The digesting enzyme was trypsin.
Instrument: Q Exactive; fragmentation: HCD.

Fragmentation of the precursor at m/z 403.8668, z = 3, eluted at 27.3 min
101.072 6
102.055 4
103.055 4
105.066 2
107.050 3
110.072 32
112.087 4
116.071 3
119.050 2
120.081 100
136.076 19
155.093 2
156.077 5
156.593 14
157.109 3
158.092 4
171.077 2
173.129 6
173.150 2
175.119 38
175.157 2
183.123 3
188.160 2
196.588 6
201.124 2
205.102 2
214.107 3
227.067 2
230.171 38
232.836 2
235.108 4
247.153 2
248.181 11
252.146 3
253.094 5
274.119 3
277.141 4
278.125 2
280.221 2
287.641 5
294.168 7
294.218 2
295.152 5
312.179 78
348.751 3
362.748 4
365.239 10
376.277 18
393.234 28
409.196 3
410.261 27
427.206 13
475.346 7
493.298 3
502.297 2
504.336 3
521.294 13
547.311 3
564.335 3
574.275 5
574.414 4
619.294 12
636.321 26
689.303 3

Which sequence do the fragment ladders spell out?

Precursor at m/z 403.8668 and 3+, hence neutral mass 1208.579 Da.

y ions read from the C-terminal end; the starting point is water plus a proton (19.018):
y1 175.119: +156.101 = R
y2 312.179: +137.060 = H
y3 427.206: +115.027 = D
y4 574.275: +147.069 = F
y5 689.303: +115.028 = D
Taking the last y ion from MH+ leaves 520.28 = perhaps Q + Y, after taking off the terminal +229.16 (order unknown)

b ladder as read from the N-terminus, with a proton (1.007) as the base:
b1 393.234: +392.227 = Y with the terminal +229.16
b2 521.294: +128.060 = Q
b3 636.321: +115.027 = D

We match the spectrum to [TMT6plex]-YQDFDHR, calculated mass 1208.578 Da.

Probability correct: 0.99
Explained peaks: 101.072 immonium Q, 110.072 immonium H, 112.087 immonium R-NH3, 120.081 immonium F, 136.076 immonium Y, 156.593 y2++, 157.109 y1-H2O, 158.092 y1-NH3, 175.119 y1, 205.102 y3-H2O++, 214.107 y3++, 230.171 whole tag, 253.094 internal DH, 287.641 y4++, 294.168 y2-H2O, 295.152 y2-NH3, 312.179 y2, 365.239 a1, 393.234 b1, 409.196 y3-H2O, 427.206 y3, 493.298 a2, 521.294 b2, 574.275 y4, 619.294 b3-NH3, 636.321 b3, 689.303 y5